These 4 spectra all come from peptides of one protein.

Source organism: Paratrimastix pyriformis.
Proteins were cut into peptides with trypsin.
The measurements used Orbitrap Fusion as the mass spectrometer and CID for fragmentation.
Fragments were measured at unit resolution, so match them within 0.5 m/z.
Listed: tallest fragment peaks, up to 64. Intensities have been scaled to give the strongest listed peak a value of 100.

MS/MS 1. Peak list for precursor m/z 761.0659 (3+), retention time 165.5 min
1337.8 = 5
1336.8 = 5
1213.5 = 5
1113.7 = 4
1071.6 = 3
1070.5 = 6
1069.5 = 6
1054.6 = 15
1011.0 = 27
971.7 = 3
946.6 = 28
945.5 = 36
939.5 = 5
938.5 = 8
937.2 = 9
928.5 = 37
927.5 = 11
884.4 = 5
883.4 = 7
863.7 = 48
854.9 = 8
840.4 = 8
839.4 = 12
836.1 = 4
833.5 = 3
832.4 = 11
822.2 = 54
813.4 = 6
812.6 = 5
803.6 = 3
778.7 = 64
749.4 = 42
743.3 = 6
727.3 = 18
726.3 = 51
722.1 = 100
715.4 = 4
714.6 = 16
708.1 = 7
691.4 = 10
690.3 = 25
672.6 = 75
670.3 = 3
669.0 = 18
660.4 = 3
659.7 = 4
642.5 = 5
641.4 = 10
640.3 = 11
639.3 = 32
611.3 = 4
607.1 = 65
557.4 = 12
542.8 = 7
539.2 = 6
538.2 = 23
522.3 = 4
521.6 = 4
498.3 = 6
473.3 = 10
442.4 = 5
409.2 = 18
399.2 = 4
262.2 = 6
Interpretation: [+229.1629]-EMGVDALPAVMVLSTEFSR
P(correct): 0.99
Close rivals: n/a
What each peak is:
262.2 y_2
409.2 y_3
538.2 y_4
639.3 y_5
726.3 y_6
839.4 y_7
938.5 y_8
1069.5 y_9
1336.8 y_12
669.0 y_12++
832.4 b_6
945.5 b_7
1113.7 b_9
557.4 b_9++
607.1 b_10++
672.6 b_11++
722.1 b_12++
778.7 b_13++
822.2 b_14++
937.2 b_16++
1011.0 b_17++
611.3 y_11-H2O++
743.3 b_5-H2O
927.5 b_7-H2O
863.7 b_15-H2O++
473.3 b_7++ or b_2-NH3
539.2 y_4 13C
640.3 y_5 13C
727.3 y_6 13C
833.5 b_6 13C
840.4 y_7 13C
939.5 y_8 13C
946.6 b_7 13C
1337.8 y_12 13C

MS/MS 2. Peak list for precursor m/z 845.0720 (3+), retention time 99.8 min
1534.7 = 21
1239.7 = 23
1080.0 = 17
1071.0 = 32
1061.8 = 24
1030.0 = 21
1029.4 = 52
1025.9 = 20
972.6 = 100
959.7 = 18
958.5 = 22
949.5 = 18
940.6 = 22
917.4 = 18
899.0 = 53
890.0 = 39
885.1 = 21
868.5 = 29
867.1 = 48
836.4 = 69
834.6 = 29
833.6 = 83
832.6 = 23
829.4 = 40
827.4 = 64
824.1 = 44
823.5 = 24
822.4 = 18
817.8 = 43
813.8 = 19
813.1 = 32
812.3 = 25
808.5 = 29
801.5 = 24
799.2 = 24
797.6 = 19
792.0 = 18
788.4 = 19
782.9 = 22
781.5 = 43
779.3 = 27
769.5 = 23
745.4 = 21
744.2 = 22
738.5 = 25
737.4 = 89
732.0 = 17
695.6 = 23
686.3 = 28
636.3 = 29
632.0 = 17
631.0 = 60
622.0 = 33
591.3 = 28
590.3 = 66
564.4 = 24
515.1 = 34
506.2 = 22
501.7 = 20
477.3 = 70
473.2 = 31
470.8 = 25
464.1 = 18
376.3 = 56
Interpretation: [+229.1629]-QYDGDHTVDEM[+15.9949]EMFLTK[+229.1629]
P(correct): 0.98
Close rivals: n/a
What each peak is:
376.3 y_1
477.3 y_2
590.3 y_3
737.4 y_4
868.5 y_5
744.2 y_10++
949.5 y_14++
636.3 b_3
808.5 b_5
473.2 b_6++
631.0 b_9++
695.6 b_10++
833.6 b_12++
899.0 b_13++
972.6 b_14++
940.6 y_14-H2O++
564.4 b_8-H2O++
622.0 b_9-H2O++
890.0 b_13-H2O++
1029.4 b_15++ or b_7-NH3
591.3 y_3 13C
738.5 y_4 13C

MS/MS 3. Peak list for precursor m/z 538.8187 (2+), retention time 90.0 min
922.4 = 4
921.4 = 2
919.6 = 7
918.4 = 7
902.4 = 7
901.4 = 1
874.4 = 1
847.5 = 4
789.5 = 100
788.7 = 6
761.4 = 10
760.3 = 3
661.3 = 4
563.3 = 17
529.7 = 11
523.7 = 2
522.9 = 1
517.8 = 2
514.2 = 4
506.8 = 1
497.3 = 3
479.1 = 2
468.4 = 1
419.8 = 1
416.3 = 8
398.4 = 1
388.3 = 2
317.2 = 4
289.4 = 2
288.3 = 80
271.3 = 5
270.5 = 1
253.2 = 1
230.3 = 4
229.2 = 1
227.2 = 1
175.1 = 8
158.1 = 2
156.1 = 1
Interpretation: [+229.1629]-SVFPELR
P(correct): 0.99
Close rivals: n/a
What each peak is:
175.1 y_1
288.3 y_2
514.2 y_4
661.3 y_5
760.3 y_6
317.2 b_1
416.3 b_2
563.3 b_3
789.5 b_5
902.4 b_6
271.3 y_2-NH3
497.3 y_4-NH3
761.4 a_5
529.7 p-H2O++

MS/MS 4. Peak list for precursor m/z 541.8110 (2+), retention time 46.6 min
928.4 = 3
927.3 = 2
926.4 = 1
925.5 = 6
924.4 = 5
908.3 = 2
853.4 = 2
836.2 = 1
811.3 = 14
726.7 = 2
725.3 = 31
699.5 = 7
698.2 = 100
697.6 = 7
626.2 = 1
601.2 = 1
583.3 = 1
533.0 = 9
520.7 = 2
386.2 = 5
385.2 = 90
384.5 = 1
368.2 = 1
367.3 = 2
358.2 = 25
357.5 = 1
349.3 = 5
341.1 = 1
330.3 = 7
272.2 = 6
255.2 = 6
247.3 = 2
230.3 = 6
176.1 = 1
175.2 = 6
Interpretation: [+229.1629]-QPQDIPR
P(correct): 0.99
Close rivals: n/a
What each peak is:
175.2 y_1
272.2 y_2
385.2 y_3
725.3 y_6
358.2 b_1
698.2 b_4
811.3 b_5
255.2 y_2-NH3
367.3 y_3-H2O
330.3 a_1
533.0 p-H2O++
386.2 y_3 13C

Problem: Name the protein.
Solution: Thioredoxin domain-containing protein (PAPYR_6745, A0ABQ8UJ37).

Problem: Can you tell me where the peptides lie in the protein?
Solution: QYDGDHTVDEMEMFLTK (119-135), EMGVDALPAVMVLSTEFSR (200-218), SVFPELR (247-253), QPQDIPR (312-318).

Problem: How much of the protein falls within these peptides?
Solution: Sequence coverage: 50/421 residues, 12%.